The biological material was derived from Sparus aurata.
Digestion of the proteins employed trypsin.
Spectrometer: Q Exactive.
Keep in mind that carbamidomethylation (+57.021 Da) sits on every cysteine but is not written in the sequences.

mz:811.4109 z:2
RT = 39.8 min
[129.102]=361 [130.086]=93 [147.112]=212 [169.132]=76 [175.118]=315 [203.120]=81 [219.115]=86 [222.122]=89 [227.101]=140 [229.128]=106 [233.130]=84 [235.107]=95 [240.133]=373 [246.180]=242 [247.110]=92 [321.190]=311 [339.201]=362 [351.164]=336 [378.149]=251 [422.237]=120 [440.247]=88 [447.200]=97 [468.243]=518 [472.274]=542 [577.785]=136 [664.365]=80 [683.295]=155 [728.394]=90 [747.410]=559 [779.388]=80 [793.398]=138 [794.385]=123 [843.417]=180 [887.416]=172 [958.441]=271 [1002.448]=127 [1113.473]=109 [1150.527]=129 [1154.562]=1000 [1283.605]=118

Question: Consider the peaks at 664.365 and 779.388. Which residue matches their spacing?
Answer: Between the peaks lies a gap of 115.023, matching aspartate (D), for which the residue mass is 115.027.

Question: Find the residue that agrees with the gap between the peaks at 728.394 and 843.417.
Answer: The residue mass of aspartate (D) is 115.027, which matches the gap of 115.023.

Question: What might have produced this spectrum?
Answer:
* (pyro)-QKVEPVDDQQPEVK (near certain)

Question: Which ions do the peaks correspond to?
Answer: y1 147.112, y2 246.180, y4 472.274, y6 728.394, y7 843.417, y8 958.441, y10 1154.562, y10(2+) 577.785, y11 1283.605, b2 240.133, b3 339.201, b4 468.243, b6 664.365, b7 779.388, b10 1150.527, y1-H2O 129.102, y1-NH3 130.086, b2-H2O 222.122, b3-H2O 321.190, a4 440.247, EP internal 227.101, PVDDQQ internal 683.295

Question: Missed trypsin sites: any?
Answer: Uncut after K2; total 1.